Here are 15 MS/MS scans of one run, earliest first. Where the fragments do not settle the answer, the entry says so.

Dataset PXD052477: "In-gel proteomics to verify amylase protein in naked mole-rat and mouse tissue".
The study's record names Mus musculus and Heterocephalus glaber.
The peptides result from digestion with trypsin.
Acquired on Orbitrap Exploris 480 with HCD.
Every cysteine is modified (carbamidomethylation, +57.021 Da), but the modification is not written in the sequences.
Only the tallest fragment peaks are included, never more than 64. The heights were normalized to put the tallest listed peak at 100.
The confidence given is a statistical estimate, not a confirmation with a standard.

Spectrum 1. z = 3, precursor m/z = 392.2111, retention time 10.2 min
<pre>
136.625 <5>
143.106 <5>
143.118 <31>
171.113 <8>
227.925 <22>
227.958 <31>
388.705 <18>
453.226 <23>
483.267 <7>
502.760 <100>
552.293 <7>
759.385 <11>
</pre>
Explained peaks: y6++ = 388.705, y7++ +E = 453.226, y8++ +V = 502.760, y9++ +V = 552.293, b2 +AV = 171.113, a2 = 143.118
Interpretation: AVVEQTERSR, 90%

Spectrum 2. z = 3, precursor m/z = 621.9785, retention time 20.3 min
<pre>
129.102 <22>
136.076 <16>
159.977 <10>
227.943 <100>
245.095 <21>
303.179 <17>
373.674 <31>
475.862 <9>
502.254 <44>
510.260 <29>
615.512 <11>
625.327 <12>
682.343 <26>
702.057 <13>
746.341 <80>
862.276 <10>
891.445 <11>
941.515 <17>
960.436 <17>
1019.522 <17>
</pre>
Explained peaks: y4 = 502.254, y6 +PM[Oxidation] = 746.341, y6++ = 373.674, y8 +DV = 960.436, b8 = 1019.522, b8++ = 510.260, y1-H2O = 129.102, y6-CH4SO = 682.343, int PM[Oxidation] = 245.095, immonium Y = 136.076
Interpretation: KVKEQYQDVPM[Oxidation]PEEK, 90%

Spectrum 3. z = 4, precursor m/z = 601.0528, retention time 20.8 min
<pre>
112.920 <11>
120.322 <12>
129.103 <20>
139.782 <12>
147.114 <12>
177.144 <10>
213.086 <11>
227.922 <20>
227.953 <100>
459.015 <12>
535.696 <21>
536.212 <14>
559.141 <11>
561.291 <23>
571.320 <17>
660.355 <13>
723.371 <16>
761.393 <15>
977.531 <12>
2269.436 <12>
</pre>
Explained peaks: y1 +K = 147.114, y5 = 561.291, y6 +V = 660.355, y7 +T = 761.393, y14++ = 723.371, b7 = 571.320, y1-H2O = 129.103
Interpretation: SKGAVAGQQEPDKESGATVDEVAK, 90%

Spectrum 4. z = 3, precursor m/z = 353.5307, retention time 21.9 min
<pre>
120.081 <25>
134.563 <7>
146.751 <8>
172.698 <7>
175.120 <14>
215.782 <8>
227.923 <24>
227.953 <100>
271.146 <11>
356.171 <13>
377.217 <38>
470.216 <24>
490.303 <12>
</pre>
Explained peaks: y1 +R = 175.120, y3 +TT = 377.217, y4 +I = 490.303, b3 +FAH = 356.171, b4 +N = 470.216, immonium F = 120.081
Interpretation: FAHNVITTR, 99%

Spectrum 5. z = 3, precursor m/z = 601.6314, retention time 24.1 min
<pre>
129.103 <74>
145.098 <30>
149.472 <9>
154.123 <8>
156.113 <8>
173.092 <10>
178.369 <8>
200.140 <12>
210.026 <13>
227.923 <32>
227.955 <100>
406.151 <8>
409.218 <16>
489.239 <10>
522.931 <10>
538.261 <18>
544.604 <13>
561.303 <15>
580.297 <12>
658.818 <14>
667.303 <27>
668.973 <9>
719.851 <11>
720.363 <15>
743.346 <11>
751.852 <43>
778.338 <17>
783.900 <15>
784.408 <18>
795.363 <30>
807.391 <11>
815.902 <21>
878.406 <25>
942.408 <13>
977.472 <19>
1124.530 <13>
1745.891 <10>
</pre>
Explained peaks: y3 +FSR = 409.218, y4 +E = 538.261, y5 +E = 667.303, y6 +Q = 795.363, y7 +M[Oxidation] = 942.408, y10++ +KFV = 658.818, y12++ +GE = 751.852, y13++ +K = 815.902, b2 +TA = 173.092, y6-NH3 = 778.338, y7-CH4SO = 878.406, y8-CH4SO = 977.472, y9-CH4SO = 1124.530, y12-CH4SO++ = 719.851, y13-CH4SO++ = 783.900, y13-NH3++ = 807.391, a2 = 145.098, precursor-CH4SO+++ = 580.297, y13-CH4SO++ isotope = 784.408
Interpretation: TAKGEKFVM[Oxidation]QEEFSR, 99%

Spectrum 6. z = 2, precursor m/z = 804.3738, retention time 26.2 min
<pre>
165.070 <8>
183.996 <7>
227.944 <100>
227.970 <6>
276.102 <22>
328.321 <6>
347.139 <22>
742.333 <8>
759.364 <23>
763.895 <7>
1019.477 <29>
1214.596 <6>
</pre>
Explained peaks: y7 = 759.364, y9 +PY = 1019.477, b2 +M[Oxidation]Q = 276.102, b3 +A = 347.139, y7-NH3 = 742.333
Interpretation: M[Oxidation]QALEPYPANENSK, 90%

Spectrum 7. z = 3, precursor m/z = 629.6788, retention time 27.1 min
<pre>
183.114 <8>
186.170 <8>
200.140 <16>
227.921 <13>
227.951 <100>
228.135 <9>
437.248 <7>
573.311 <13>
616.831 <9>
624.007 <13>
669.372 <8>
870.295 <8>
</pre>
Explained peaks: y10++ = 573.311, y11++ +S = 616.831, b2 +QV = 228.135, b4-H2O = 437.248, a2 = 200.140, precursor-NH3+++ = 624.007
Interpretation: QVVQSISAQQEKETIAK, 60%

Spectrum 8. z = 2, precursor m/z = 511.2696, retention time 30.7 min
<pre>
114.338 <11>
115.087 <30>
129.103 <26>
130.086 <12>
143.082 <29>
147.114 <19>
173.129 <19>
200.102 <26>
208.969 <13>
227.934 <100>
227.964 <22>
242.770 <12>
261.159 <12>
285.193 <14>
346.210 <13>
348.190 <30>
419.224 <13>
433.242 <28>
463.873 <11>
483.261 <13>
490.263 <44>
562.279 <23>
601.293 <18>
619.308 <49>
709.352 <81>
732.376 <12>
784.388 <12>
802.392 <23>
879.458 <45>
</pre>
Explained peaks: y1 +K = 147.114, y4 +AGA = 346.210, y5 +S = 433.242, y6 +E = 562.279, y7 +F = 709.352, y9 +GL = 879.458, b2 +AA = 143.082, b3 +G = 200.102, y1-H2O = 129.103, y1-NH3 = 130.086, a2 = 115.087, int LF = 261.159
Interpretation: AAGLFESAGAK, 99%

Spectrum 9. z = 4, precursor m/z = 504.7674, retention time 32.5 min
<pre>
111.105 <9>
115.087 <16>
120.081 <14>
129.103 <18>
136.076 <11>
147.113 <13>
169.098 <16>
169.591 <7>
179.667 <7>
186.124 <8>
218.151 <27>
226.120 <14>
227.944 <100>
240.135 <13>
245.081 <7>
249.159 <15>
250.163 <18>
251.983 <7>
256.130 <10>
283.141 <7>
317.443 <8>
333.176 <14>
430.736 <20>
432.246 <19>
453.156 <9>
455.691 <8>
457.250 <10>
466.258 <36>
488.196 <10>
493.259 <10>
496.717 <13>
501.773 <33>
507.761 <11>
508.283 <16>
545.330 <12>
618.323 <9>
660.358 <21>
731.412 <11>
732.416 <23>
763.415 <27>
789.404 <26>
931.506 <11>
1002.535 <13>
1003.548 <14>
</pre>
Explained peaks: y1 +K = 147.113, y2 +A = 218.151, y3 +D = 333.176, y4 +V = 432.246, y5 +L = 545.330, y6 +D = 660.358, y7 +E = 789.404, y9++ +PQ = 507.761, b4 = 508.283, b7 +PSA = 763.415, b8++ +P = 430.736, b9 +A = 931.506, b9++ = 466.258, b10 +A = 1002.535, b10++ = 501.773, y1-H2O = 129.103, y12-H2O++ = 618.323, b9-H2O++ = 457.250, b10-NH3++ = 493.259, int AP = 169.098, int PQ = 226.120, int APA = 240.135, int PSA = 256.130
Interpretation: KHELPSAPAAPQEDLVDAK, 99%

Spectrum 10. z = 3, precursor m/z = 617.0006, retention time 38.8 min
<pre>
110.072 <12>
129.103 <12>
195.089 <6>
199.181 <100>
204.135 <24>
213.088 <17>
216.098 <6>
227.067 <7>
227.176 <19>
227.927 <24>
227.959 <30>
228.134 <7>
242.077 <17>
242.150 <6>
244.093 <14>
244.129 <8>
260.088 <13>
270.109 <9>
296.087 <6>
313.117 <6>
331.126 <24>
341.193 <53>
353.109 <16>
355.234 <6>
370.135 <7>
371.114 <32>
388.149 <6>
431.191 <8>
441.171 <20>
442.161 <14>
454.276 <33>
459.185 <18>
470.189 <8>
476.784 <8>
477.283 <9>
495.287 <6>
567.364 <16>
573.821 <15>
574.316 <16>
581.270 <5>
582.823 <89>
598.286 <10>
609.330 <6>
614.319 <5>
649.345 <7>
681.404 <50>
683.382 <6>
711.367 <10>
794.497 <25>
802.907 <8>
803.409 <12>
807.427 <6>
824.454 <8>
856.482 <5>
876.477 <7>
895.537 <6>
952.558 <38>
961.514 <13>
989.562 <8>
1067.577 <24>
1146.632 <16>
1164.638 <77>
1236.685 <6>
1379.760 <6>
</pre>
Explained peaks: y2 +GK = 204.135, y3 +H = 341.193, y4 +I = 454.276, y5 +I = 567.364, y6 +N = 681.404, y7 +L = 794.497, y8 +T = 895.537, y9 +G = 952.558, y9++ = 476.784, y10 +D = 1067.577, y11 +P = 1164.638, y11++ = 582.823, b2 +LI = 227.176, b3 +Q = 355.234, b6 +DSG = 614.319, y1-H2O = 129.103, y11-H2O = 1146.632, y11-H2O++ = 573.821, y11-NH3++ = 574.316, y12-H2O++ = 609.330, y16-H2O++ = 802.907, y16-NH3++ = 803.409, a2 = 199.181, int HG = 195.089, int PD = 213.088, int SGA = 216.098, int LN = 228.134, int DSG-H2O = 242.077, int IQ = 242.150, int QD = 244.093, int DSG = 260.088, int PDG = 270.109, int QDS-H2O = 313.117, int QDS = 331.126, int QDSG = 388.149, int PDGTLN = 598.286, immonium H = 110.072, y9++ isotope = 477.283
Interpretation: LIQDSGAPDGTLNIIHGK, 99%

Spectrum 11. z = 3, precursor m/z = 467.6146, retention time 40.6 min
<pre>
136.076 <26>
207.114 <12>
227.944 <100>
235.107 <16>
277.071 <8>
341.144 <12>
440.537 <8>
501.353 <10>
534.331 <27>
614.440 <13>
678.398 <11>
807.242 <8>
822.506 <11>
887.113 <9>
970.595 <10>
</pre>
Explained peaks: y4 = 501.353, y5 +L = 614.440, y8 +DQI = 970.595, y9++ +P = 534.331, b2 +YA = 235.107, a2 = 207.114, int PDQ = 341.144, immonium Y = 136.076
Interpretation: YAVPDQILVVKR, 90%

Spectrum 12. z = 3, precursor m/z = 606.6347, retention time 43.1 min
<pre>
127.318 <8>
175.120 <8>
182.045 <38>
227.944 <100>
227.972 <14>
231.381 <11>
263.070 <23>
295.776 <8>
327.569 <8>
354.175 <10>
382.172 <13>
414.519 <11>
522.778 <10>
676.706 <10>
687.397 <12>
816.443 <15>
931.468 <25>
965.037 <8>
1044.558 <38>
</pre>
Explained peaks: y1 +R = 175.120, y5 = 687.397, y6 +E = 816.443, y7 +D = 931.468, y8 +L = 1044.558, y8++ = 522.778, b2 +DM[Oxidation] = 263.070
Interpretation: DM[Oxidation]LGGNGILDEYHVIR, 90%

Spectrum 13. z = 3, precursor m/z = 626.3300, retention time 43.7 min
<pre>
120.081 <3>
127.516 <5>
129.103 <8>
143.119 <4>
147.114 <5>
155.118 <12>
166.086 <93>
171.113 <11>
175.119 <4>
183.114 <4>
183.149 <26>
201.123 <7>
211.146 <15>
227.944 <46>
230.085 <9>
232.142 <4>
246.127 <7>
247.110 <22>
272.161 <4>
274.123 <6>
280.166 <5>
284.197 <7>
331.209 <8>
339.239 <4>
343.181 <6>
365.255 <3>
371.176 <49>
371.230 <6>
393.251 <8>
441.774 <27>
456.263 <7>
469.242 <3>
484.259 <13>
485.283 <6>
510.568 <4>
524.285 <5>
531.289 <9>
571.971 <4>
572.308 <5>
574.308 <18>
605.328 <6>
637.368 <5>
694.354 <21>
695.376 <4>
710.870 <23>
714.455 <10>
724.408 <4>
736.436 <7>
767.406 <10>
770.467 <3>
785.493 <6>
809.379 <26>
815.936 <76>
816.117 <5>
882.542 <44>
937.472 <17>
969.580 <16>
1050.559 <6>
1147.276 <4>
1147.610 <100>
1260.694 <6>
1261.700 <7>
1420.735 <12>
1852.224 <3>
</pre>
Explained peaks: y1 +R = 175.119, y2 +G = 232.142, y3 +V = 331.209, y5 +AE = 531.289, y6 +Y = 694.354, y7 +D = 809.379, y8 +K = 937.472, y8++ = 469.242, y9 +L = 1050.559, y10 +P = 1147.610, y10++ = 574.308, y11 +L = 1260.694, y12 +C = 1420.735, y12++ = 710.870, y13++ +I = 767.406, y14++ +P = 815.936, b2 +VM[Oxidation] = 247.110, b2-CH4SO = 183.114, b3-CH4SO = 280.166, b4-CH4SO = 393.251, int PI-CO = 183.149, int PI = 211.146, int IC-CO = 246.127, int IC = 274.123, int PLK = 339.239, int PIC = 371.176, int PICL = 484.259, y11 isotope = 1261.700
Interpretation: VM[Oxidation]PICLPLKDYAEVGR, 99%

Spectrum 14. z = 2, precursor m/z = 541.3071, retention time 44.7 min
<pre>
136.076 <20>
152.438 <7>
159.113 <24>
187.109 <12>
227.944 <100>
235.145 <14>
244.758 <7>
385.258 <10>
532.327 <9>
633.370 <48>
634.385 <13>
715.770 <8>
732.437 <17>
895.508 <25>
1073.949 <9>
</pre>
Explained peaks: y3 +PLR = 385.258, y4 +F = 532.327, y5 +T = 633.370, y6 +V = 732.437, y7 +Y = 895.508, b2 +SV = 187.109, a2 = 159.113, immonium Y = 136.076
Interpretation: SVYVTFPLR, 99%

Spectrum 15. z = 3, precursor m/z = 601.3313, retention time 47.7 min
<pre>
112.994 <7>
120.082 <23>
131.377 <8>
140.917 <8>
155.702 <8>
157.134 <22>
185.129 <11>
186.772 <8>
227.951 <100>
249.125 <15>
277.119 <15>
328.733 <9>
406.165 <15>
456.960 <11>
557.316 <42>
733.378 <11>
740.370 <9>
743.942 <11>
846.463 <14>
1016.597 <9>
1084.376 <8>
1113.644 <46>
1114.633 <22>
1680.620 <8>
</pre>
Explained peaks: y6 = 733.378, y7 +L = 846.463, y10 +PGL = 1113.644, y10++ = 557.316, b2 +AL = 185.129, a2 = 157.134, immonium F = 120.082
Interpretation: ALFEEVPGLLTEAEKR, 90%